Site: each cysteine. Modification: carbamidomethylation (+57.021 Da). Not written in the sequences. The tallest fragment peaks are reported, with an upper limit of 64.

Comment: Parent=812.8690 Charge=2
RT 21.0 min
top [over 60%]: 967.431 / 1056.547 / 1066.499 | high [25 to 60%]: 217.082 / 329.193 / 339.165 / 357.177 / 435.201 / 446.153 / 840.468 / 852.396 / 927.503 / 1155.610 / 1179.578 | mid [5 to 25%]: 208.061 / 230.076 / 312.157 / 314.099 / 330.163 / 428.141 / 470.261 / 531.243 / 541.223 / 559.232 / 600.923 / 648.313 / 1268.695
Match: GGDSEIVDGFNVCQK (confidence 99%)
Mass error: +2.2 ppm
Matched intensity: 52%
Bonds covered: 7 of 14
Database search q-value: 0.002
Protein match: Gamma-butyrobetaine dioxygenase (BBOX1, O75936)
Protein's organism: Homo sapiens
Measured neutral mass: 1623.723 Da
Termini: one end was not made by the enzyme
Identified fragments: 1066.499 y9 | 967.431 y8 | 852.396 y7 | 435.201 y3 | 1179.578 y10 | 446.153 b5 | 217.082 int(SE) | 648.313 y5 | 559.232 b6 | 230.076 b3 | 428.141 b5-H2O | 531.243 a6 | 312.157 int(SEI-H2O) | 541.223 b6-H2O | 330.163 int(SEI)

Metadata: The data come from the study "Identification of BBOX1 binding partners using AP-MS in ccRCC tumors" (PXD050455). The sample was obtained from Homo sapiens. Sample details: material: cell-derived xenograft tumor; extract: HA-agarose immunoprecipitate, tryptic digest. Protease used: trypsin. Instrument: Q Exactive HF; fragmentation: HCD.